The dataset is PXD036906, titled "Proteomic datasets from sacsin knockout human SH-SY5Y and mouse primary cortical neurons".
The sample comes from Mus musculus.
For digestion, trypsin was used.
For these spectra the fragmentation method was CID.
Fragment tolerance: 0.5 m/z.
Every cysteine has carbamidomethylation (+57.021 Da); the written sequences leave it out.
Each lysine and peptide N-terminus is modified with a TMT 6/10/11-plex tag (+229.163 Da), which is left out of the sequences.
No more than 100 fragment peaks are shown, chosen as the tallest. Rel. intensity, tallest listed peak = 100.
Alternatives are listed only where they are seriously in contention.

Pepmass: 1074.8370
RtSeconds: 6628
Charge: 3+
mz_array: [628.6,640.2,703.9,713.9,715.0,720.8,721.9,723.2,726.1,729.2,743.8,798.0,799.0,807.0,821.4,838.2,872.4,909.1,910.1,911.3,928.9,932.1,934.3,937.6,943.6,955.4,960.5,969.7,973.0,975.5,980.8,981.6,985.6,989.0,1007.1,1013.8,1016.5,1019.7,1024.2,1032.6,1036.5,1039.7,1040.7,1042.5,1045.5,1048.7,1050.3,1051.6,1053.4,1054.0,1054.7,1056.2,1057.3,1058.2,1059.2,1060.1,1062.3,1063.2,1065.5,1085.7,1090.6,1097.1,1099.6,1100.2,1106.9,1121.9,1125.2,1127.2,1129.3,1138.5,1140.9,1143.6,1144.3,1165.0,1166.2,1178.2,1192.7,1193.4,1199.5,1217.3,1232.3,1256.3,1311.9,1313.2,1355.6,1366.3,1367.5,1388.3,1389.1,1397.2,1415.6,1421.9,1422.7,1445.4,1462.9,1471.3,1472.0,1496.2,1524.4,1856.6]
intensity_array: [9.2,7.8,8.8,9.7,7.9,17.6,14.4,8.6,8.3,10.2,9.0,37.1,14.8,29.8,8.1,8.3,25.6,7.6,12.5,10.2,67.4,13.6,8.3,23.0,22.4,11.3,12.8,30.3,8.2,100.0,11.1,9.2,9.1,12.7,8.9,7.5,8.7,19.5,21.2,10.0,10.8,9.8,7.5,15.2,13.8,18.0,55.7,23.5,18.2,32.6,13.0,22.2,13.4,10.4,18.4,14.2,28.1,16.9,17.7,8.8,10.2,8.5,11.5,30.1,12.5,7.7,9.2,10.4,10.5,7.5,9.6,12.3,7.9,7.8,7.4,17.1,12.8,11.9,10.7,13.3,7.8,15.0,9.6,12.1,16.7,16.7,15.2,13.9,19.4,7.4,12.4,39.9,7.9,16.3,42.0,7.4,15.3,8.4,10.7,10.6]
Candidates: {"SLGQNPTEAELQDMINEVDADGNGTIDF": 0.90}
Modifications: only the fixed ones | Chemical formula: C132[13C]4H213N34[15N]O53S | Calculated mass: 3221.4873 Da | Mass error: +0.6 ppm | Bonds covered: 7 of 27 | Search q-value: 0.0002 | Observed mass: 3221.489 Da | Peptide ends: one end was not made by the enzyme | Order not fixed by the main ion series: S1-M14, N16-E17, D19-A20, G22-I26, D27-F28
Ions assigned: 723.2: y7+, 872.4: b14++, 928.9: b15++, 1050.3: b17++, 1100.2: b18++, 1193.4: b20++, 1472.0: b26++, 1462.9: b26-H2O++